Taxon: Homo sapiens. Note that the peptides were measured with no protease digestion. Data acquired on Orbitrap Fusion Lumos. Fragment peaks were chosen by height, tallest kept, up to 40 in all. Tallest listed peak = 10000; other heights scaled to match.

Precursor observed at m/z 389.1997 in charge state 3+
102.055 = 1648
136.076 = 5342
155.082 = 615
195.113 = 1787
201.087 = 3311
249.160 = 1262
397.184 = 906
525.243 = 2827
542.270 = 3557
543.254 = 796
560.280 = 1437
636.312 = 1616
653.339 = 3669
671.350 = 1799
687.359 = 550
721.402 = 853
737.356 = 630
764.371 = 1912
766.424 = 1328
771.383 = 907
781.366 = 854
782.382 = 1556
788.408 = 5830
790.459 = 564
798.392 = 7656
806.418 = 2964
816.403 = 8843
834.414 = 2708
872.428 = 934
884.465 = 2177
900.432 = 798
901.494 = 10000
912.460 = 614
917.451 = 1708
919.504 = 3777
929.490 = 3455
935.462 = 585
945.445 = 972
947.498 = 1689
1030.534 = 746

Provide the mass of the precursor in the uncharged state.
Taking the proton mass 1.00728 off the m/z and then multiplying by 3 gives 1164.577 Da.

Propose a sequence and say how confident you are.
EERQKYLEA, probability 99%

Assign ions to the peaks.
816.40 [b6-H2O+], 136.08 [imm. Y], 919.50 [a7+], 653.34 [b5-H2O+], 929.49 [b7-H2O+], 201.09 [y2-H2O+], 806.42 [a6+], 525.24 [b4-H2O+], 834.41 [b6+], 671.35 [b5+], 947.50 [b7+], 102.06 [a1+], 397.18 [b3-H2O+], 543.25 [b4+]